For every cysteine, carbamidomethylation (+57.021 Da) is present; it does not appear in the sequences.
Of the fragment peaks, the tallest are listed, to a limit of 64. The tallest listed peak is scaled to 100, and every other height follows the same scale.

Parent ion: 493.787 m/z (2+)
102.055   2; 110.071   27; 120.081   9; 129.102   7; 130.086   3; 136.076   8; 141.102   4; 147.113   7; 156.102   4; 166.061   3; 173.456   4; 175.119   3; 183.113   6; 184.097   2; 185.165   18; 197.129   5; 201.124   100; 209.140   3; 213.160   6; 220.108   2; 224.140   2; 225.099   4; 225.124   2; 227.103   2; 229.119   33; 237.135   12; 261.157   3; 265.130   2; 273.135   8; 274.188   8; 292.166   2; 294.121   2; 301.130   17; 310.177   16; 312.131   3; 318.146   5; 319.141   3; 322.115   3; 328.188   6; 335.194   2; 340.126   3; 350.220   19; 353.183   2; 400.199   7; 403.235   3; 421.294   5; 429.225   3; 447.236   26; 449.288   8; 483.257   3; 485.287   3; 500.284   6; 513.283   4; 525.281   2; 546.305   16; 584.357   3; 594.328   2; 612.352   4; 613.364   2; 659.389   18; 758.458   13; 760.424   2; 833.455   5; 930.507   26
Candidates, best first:
#1 DLVIVHYK [firm, 99%]
Chemical formula: C47H75N11O12
Theoretical neutral mass: 985.5597 Da
Share of listed intensity explained: 71%
Backbone bonds with an ion: 6 of 7
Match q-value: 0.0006
Protein match: Phosphoribosylaminoimidazole-succinocarboxamide synthase (purC, Q8REV1)
Neutral mass: 985.559 Da
Matched peaks:
- 201.124: a2
- 229.119: b2
- 110.071: imm H
- 447.236: y3
- 350.220: internal IVH
- 659.389: y5
- 185.165: internal LV-CO
- 301.130: internal HY
- 546.305: y4
- 310.177: y2
- 758.458: y6
- 237.135: internal VH
- 449.288: internal VIVH
- 273.135: internal HY-CO
- 136.076: imm Y
- 400.199: internal VHY
- 147.113: y1
- 129.102: y1-H2O
- 328.188: b3
- 213.160: internal LV
- 513.283: internal IVHY
- 209.140: internal VH-CO
- 130.086: y1-NH3
- 429.225: y3-H2O
- 292.166: y2-H2O

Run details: Sampled organism(s): Fusobacterium nucleatum subsp. nucleatum ATCC 23726. Recorded for this sample: strain: ATCC 23726; material: cells; genome: NZ_CP028109.1. Protein cleavage by trypsin. Setup: Orbitrap Fusion, HCD.